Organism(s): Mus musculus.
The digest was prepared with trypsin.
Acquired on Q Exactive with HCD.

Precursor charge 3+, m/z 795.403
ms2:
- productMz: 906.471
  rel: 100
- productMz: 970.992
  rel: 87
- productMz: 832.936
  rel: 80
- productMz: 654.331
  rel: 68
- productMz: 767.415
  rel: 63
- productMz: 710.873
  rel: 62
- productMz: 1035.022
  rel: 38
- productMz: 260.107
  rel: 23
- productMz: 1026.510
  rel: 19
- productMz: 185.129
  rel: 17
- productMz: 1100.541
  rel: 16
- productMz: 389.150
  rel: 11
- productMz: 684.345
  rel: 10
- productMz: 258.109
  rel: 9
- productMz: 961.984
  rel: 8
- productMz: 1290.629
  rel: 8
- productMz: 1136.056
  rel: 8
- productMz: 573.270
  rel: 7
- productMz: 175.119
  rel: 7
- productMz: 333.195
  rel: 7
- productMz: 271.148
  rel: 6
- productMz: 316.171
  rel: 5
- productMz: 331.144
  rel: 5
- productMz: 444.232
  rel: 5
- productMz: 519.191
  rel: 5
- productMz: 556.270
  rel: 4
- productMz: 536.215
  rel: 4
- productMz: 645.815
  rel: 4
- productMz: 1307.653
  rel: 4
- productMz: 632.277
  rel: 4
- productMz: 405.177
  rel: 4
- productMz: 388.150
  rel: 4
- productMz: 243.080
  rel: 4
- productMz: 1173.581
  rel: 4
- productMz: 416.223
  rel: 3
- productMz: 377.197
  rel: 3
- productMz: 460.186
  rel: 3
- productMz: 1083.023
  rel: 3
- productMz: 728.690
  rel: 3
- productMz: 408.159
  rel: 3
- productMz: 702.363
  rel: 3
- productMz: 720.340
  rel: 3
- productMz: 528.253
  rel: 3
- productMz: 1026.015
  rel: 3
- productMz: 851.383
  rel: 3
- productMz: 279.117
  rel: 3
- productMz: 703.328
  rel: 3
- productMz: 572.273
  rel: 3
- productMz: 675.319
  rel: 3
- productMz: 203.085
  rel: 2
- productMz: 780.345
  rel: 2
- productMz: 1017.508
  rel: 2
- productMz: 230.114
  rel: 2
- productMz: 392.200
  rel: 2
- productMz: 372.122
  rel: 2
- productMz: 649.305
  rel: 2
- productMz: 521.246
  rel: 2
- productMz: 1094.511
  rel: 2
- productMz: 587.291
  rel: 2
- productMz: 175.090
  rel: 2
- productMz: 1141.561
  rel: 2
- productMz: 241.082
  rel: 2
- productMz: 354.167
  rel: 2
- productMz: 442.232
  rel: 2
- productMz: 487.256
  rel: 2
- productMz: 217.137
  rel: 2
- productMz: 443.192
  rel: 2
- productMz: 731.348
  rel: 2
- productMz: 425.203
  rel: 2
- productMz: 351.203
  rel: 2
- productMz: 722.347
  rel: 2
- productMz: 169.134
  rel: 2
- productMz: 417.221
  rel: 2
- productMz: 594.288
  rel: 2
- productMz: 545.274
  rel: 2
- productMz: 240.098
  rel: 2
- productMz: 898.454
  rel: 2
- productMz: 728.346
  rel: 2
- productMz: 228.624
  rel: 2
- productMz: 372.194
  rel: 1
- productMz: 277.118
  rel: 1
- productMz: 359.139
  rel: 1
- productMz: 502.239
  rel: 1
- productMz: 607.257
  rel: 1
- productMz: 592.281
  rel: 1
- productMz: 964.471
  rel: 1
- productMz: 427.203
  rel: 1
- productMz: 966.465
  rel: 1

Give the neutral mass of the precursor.
The expression (m/z − 1.00728) × 3 evaluates to 2383.187 Da.

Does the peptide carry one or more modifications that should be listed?
None to report.

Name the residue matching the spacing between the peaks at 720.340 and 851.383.
Subtraction gives 131.043, which matches the residue mass of methionine (M) (131.040).

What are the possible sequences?
LAMQEFMILPVGASSFREAMR (prob. 0.99)

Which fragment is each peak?
906.47 [y16^2+]; 970.99 [y17^2+]; 832.94 [y15^2+]; 654.33 [y12^2+]; 767.42 [y14^2+]; 710.87 [y13^2+]; 1035.02 [y18^2+]; 260.11 [internal-MQ]; 1026.51 [y18-NH3^2+]; 185.13 [b2]; 1100.54 [y19^2+]; 389.15 [internal-MQE]; 258.11 [internal-QE]; 961.98 [y17-H2O^2+]; 1290.63 [y12-NH3]; 1136.06 [y20^2+]; 573.27 [b5]; 175.12 [y1]; 316.17 [b3]; 331.14 [internal-AMQ]; 444.23 [b4]; 556.27 [y10^2+]; 536.22 [internal-MQEF]; 645.82 [y12-NH3^2+]; 1307.65 [y12]; 405.18 [internal-QEF]; 377.20 [y3]; 460.19 [internal-AMQE]; 408.16 [internal-EFM]; 702.36 [y13-NH3^2+]; 720.34 [b6]; 1026.02 [y18-H2O^2+]; 851.38 [b7]; 279.12 [internal-FM]; 203.09 [internal-AM]; 230.11 [internal-QE-CO]; 392.20 [internal-FMI]; 521.25 [internal-EFMI]; 1094.51 [y10-NH3]; 175.09 [internal-AM-CO]; 545.27 [a5]; 240.10 [internal-QE-H2O]; 277.12 [internal-EF]; 964.47 [b8]; 427.20 [b4-NH3]